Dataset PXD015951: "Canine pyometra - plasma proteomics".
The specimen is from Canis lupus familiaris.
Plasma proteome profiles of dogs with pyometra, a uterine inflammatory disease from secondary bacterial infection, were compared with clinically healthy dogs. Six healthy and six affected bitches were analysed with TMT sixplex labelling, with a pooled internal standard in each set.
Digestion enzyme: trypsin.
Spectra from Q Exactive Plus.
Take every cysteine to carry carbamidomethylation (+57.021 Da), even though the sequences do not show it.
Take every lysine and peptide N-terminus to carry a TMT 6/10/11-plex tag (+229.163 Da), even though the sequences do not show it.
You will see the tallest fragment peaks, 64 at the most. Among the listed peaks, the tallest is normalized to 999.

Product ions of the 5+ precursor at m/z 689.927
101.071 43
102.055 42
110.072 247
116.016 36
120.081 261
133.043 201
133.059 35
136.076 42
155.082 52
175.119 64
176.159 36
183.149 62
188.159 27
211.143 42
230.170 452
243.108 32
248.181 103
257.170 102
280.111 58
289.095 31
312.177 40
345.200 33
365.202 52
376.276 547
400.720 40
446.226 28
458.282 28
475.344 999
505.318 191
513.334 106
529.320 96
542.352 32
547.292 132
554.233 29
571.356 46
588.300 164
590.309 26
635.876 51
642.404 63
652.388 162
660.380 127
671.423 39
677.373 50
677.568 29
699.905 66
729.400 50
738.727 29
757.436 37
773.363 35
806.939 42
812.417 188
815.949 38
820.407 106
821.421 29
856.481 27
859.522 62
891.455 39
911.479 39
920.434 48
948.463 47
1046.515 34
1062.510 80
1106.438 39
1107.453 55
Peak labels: 101.071 (immonium Q), 102.055 (immonium E), 120.081 (immonium F), 133.043 (immonium C(cam)), 230.170 (intact tag), 243.108 (int(AGN)), 289.095 (int(CAG)), 376.276 (y1), 505.318 (y2), 547.292 (b3), 652.388 (y3), 660.380 (b4), 812.417 (y4), 820.407 (b5), 911.479 (y5), 948.463 (b7), 1062.510 (b8)
Call: STELCAGNLAGGTDSCQGDSGGPLVCFEK
Probability: 90%
PTMs: only the fixed ones | Molecular formula: C136[13C]8H231N37[15N]2O52S3 | Theoretical neutral mass: 3444.6002 Da | Share of listed intensity explained: 43% | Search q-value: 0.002 | Source protein: Plasminogen (PLG, P80009) | Location: 264-292